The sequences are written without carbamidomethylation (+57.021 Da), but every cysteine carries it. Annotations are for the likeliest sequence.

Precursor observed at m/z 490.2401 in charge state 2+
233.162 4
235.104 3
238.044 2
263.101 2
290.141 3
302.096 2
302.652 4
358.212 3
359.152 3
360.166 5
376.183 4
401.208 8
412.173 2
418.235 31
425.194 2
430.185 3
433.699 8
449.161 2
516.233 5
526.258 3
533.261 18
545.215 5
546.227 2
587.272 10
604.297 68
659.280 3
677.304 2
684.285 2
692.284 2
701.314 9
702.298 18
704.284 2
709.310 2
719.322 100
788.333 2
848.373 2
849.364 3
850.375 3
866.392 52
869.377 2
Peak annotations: a2+ 233.162; internal FD-CO 235.104; internal FD 263.101; y2+ 290.141; internal DAD 302.096; y5++ 302.652; internal DKD 359.152; y6++ 360.166; b3+ 376.183; y3-NH3+ 401.208; y3+ 418.235; internal DADK 430.185; y7++ 433.699; internal FDAD 449.161; y4-NH3+ 516.233; y4+ 533.261; y5-NH3+ 587.272; y5+ 604.297; y6-H2O+ 701.314; y6-NH3+ 702.298; y6+ 719.322; b7-NH3+ 788.333; y7-H2O+ 848.373; y7-NH3+ 849.364; y7-NH3+ isotope 850.375; y7+ 866.392
Rank 1: LFDADKDR 99%
Formula: C42H66N12O15
Calculated monoisotopic mass: 978.4771 Da
Mass error: -11.6 ppm
Explained intensity: 92%
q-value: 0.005
Stretches of unproven order: D7-R8

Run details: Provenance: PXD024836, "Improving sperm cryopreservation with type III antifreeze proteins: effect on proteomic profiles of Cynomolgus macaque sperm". Conditions of this sample: organism: Macaca fascicularis; material: sperm. The sample was digested using trypsin. Instrument used: timsTOF Pro.